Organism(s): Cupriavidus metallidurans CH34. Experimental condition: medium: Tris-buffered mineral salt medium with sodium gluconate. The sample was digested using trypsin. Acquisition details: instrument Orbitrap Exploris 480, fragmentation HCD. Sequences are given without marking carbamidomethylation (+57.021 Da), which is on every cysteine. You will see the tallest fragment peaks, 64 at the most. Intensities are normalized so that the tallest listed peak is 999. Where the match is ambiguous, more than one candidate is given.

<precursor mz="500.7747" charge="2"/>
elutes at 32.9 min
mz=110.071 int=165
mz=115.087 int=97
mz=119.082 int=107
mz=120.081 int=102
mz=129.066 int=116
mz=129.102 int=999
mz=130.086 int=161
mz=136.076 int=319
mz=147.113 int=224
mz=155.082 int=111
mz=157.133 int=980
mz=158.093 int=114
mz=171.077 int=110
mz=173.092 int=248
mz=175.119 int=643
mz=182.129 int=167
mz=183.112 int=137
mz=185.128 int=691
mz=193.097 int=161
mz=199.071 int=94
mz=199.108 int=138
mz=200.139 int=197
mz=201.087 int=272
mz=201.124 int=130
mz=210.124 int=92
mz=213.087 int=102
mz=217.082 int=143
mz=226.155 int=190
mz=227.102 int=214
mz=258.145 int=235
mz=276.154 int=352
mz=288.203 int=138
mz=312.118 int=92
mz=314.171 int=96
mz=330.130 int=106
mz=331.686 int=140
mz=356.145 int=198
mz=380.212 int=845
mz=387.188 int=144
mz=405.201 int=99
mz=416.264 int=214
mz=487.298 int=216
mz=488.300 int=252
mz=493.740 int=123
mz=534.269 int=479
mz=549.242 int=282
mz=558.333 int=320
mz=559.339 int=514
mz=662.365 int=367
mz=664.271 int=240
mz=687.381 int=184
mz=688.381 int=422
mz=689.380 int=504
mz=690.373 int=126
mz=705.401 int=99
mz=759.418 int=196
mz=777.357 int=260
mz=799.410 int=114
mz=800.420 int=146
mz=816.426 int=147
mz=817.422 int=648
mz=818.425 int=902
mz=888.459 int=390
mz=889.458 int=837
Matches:
1) LAEEAAQLR (0.99)
Elemental formula: C42H73N13O15
Mass error: -0.1 ppm
Bond coverage: 7 of 8
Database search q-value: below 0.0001
Taxon: Cupriavidus metallidurans
Labelled peaks: 157.133: a2, 158.093: y1-NH3, 175.119: y1, 185.128: b2, 288.203: y2, 312.118: int. AEE-H2O, 314.171: b3, 330.130: int. AEE, 416.264: y3, 487.298: y4, 558.333: y5, 687.381: y6, 816.426: y7